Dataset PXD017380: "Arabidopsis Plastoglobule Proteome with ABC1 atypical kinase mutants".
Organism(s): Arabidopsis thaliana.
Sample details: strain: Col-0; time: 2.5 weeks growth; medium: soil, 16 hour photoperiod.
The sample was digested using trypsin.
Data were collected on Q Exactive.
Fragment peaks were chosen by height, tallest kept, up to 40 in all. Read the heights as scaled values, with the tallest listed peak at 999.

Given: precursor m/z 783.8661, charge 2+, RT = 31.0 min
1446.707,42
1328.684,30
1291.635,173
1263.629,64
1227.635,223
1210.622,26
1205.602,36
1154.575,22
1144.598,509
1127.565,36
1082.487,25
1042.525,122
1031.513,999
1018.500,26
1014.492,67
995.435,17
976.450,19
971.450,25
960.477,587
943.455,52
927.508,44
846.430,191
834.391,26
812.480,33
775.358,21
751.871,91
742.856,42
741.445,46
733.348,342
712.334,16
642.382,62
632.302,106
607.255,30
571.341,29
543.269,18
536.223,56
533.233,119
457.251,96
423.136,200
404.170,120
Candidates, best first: {"C(+71.04)TM(+15.99)IANLTVEGGDR": "75%"}
Precursor neutral mass: 1565.718 Da
Interpreted peaks: 1031.51 -> y10; 960.48 -> y9; 1144.60 -> y11; 733.35 -> y7; 1227.64 -> y12-CH4SO; 423.14 -> b3; 846.43 -> y8; 1291.64 -> y12; 533.23 -> y5; 632.30 -> y6; 751.87 -> precursor-CH4SO 2+; 1014.49 -> y10-NH3; 536.22 -> b4; 943.46 -> y9-NH3; 1127.57 -> y11-NH3; 1328.68 -> y13-CH4SO; 607.26 -> b5; 834.39 -> b7; 775.36 -> precursor-NH3 2+